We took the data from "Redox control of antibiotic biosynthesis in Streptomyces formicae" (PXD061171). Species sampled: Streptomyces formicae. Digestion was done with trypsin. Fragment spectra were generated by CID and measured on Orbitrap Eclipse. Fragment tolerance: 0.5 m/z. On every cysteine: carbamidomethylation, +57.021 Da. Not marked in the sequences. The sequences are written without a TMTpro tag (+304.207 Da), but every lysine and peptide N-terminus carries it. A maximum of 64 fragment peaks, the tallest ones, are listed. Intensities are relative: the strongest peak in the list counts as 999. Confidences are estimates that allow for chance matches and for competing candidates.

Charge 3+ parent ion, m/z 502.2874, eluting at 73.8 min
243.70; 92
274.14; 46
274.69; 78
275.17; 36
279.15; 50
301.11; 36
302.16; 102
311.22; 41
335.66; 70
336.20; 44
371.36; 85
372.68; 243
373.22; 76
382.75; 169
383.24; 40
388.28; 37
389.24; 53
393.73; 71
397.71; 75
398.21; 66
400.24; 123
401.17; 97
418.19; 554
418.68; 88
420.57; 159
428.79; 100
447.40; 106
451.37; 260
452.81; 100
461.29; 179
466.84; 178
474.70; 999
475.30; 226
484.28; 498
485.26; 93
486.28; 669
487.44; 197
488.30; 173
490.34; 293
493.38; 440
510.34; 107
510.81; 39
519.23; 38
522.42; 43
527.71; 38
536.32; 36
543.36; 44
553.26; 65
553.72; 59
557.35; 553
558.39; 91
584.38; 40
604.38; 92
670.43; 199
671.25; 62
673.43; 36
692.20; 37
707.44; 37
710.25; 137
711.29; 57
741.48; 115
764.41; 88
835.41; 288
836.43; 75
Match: EGLCAIAPLTR [confident, 99%]
Modifications: only the fixed ones; Monoisotopic mass: 1503.8404 Da; Precursor mass error: -0.0 ppm; Explained intensity: 50%; Bond coverage: 7 of 10; Organism: Streptomyces formicae; Order taken from the database: G2-L3, L9-R11
Ion assignments: y3 (389.24); y4 (486.28); y4^2 (243.70); y5 (557.35); y5^2 (279.15); y6 (670.43); y6^2 (335.66); y7 (741.48); y7^2 (371.36); y8^2 (451.37); y10^2 (536.32); b3 (604.38); b4 (764.41); b5 (835.41); b5^2 (418.19); b6^2 (474.70); b7^2 (510.34); y4 M+1 (487.44); y5 M+1 (558.39); y6 M+1 (671.25); b5 M+1 (836.43)